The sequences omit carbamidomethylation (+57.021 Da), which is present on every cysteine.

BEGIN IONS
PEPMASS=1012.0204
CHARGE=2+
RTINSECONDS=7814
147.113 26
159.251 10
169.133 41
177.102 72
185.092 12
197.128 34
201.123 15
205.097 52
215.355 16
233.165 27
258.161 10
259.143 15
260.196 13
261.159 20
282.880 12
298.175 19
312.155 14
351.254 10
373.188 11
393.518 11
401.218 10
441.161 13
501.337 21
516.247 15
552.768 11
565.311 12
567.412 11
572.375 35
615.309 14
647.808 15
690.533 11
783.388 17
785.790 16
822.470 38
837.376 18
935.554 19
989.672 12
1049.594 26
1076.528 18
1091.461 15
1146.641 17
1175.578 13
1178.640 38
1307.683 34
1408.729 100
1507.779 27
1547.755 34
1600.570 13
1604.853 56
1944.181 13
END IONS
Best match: GFVDPVTEENLSYAQLLK (99%)
Precursor error: -2.3 ppm
Matched intensity: 60%
Backbone bonds with an ion: 13 of 17
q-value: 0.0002
Protein: Plectin b (LOC115567390, A0A671WSJ2)
Precursor neutral mass: 2022.026 Da
Order not fixed by the main ion series: G1-F2, V3-D4, S12-Y13, Q15-L16
Peak assignments: 147.11 -> y1, 169.13 -> internal-PV-28, 177.10 -> a2, 197.13 -> internal-PV, 201.12 -> internal-VT, 205.10 -> b2, 260.20 -> y2, 298.18 -> internal-PVT, 312.16 -> internal-VDP, 501.34 -> y4, 516.25 -> b5, 572.38 -> y5, 615.31 -> b6, 822.47 -> y7, 935.55 -> y8, 1049.59 -> y9, 1178.64 -> y10, 1307.68 -> y11, 1408.73 -> y12, 1604.85 -> y14

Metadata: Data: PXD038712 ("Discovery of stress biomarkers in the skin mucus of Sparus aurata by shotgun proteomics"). The sample derives from Sparus aurata. Recorded for this sample: material: skin mucus; treatment: hypoxia. Enzyme: trypsin. Analysis was carried out on Q Exactive.